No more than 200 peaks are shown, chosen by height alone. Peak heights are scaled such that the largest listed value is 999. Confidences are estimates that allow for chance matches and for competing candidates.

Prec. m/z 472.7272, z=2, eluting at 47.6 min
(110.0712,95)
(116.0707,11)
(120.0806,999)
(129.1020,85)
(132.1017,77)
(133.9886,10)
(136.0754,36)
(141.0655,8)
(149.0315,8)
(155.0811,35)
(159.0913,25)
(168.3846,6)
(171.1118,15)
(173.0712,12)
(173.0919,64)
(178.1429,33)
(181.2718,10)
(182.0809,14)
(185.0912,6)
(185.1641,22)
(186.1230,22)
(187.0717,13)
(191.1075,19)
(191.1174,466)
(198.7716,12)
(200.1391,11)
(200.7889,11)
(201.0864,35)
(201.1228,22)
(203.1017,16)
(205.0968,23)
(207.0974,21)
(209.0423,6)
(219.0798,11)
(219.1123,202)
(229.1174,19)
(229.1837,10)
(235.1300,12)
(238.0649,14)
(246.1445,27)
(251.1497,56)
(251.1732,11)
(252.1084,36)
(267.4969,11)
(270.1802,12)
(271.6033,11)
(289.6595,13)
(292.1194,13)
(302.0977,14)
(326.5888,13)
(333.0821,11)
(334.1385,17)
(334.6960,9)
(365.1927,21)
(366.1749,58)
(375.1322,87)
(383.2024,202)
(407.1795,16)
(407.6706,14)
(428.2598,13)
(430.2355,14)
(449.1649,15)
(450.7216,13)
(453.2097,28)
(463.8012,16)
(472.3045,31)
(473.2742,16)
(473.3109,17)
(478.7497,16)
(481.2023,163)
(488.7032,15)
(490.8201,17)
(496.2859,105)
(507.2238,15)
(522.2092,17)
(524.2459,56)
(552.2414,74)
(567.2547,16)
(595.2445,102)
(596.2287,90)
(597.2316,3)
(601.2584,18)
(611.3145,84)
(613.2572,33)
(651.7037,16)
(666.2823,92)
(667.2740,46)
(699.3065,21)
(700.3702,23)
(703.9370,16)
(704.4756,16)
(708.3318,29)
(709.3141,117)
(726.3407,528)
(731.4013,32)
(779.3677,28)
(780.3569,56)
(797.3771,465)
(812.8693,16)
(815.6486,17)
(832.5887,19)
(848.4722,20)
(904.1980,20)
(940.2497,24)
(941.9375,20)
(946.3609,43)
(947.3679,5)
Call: FADDLHNL (0.99)
Cleavages seen: 7 of 7
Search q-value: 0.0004
Residues the ladder does not order: none
Peak assignments:
110.0712	immonium H
120.0806	immonium F
132.1017	y1
187.0717	int(AD)
191.1174	a2
219.1123	b2
229.1174	y2-NH3
246.1445	y2
251.1497	int(LH)
252.1084	int(HN)
302.0977	int(ADD)
334.1385	b3
365.1927	y3-H2O
366.1749	y3-NH3
383.2024	y3
407.1795	b7^2
449.1649	b4
481.2023	int(DDLH)
496.2859	y4
611.3145	y5
699.3065	b6
708.3318	y6-H2O
709.3141	y6-NH3
726.3407	y6
779.3677	y7-H2O
780.3569	y7-NH3
797.3771	y7

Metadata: Species: Homo sapiens. Conditions of this sample: strain: C8166; material: T cell line cells; treatment: HIV-1 IIIB infection; extract: HLA class I-bound peptides (W6/32 immunoprecipitation). The analysis was done without digesting the sample with a protease. Note that the instrument was Orbitrap Fusion Lumos.